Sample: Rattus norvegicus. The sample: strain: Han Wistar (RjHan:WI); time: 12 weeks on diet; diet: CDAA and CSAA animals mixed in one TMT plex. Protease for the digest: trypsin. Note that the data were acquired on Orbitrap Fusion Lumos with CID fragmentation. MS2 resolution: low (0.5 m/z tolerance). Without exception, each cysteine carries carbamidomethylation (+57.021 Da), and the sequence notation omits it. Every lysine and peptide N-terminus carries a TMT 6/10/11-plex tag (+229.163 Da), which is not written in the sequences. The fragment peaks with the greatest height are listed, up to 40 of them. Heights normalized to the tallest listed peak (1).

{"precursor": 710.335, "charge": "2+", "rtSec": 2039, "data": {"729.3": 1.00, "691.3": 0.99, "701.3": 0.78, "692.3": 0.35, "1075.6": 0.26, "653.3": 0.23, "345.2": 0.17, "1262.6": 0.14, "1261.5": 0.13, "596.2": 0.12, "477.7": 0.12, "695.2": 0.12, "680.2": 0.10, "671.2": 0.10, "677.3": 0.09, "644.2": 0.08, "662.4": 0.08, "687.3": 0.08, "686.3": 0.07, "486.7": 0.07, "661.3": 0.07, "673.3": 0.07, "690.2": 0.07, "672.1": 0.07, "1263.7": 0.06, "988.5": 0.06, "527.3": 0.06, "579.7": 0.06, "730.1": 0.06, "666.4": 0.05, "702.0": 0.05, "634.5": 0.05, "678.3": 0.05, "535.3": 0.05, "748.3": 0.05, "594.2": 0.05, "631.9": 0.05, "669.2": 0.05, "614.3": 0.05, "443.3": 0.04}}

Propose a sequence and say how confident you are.
DSGSDGHSVSSR - firm

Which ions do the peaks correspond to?
* 345.2 = b1
* 443.3 = b7^2
* 477.7 = b8-H2O^2
* 535.3 = y5
* 673.3 = b5-H2O
* 691.3 = b5
* 692.3 = b5 M+1
* 701.3 = precursor-H2O^2
* 729.3 = y7
* 730.1 = y7 M+1
* 748.3 = b6
* 988.5 = y10
* 1075.6 = y11

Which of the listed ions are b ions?
b1, b5, b6 and b7.

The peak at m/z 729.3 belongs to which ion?
Identity of m/z 729.3: y7 - the last 7 residues (GHSVSSR), charge 1+.